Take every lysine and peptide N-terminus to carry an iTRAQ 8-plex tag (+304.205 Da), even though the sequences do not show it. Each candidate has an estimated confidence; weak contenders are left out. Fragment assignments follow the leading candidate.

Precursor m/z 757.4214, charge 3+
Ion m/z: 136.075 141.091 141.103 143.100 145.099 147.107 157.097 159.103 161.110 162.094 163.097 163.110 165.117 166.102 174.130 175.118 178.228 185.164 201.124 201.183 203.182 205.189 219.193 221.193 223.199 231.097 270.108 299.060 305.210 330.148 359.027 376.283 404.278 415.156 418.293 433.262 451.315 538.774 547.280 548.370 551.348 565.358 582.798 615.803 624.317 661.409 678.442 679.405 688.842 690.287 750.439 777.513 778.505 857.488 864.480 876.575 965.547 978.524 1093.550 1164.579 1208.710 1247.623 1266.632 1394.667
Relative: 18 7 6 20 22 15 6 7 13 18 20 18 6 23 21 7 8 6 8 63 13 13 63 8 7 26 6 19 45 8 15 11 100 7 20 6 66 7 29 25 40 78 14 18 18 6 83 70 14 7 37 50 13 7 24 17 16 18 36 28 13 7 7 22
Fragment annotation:
- y1 +K, 451.315
- y2 +N, 565.358
- y3 +L, 678.442
- y4 +V, 777.513
- y5 +V, 876.575
- b1 +V, 404.278
- b2 +F, 551.348
- b3 +Q, 679.405
- b4 +A, 750.439
- b5 +N, 864.480
- b6 +N, 978.524
- b7 +D, 1093.550
- b8 +A, 1164.579
- b10 +TE, 1394.667
- y3-NH3, 661.409
- b9-H2O, 1247.623
- a1, 376.283
- int(TE), 231.097
- int(ANND), 415.156
- intact tag, 305.210
Top hit: VFQANNDATEVVLNK
Confidence in the match: 0.99
Elemental formula: C86[13C]14H164N26[15N]2O31; Mass error: -4.6 ppm; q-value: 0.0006; Source protein: Neuropilin (NRP2, E1BEL6); Protein positions: 383-397; Protein's organism: Bos taurus; Observed mass: 2269.242 Da; Order taken from the database: T9-E10

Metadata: Sample species: Bos taurus. Conditions of this sample: material: serum; extract: abundant protein depletion (ProteoMiner), tryptic peptides. The proteins had been digested by trypsin. Run on LTQ Orbitrap, fragmented with HCD.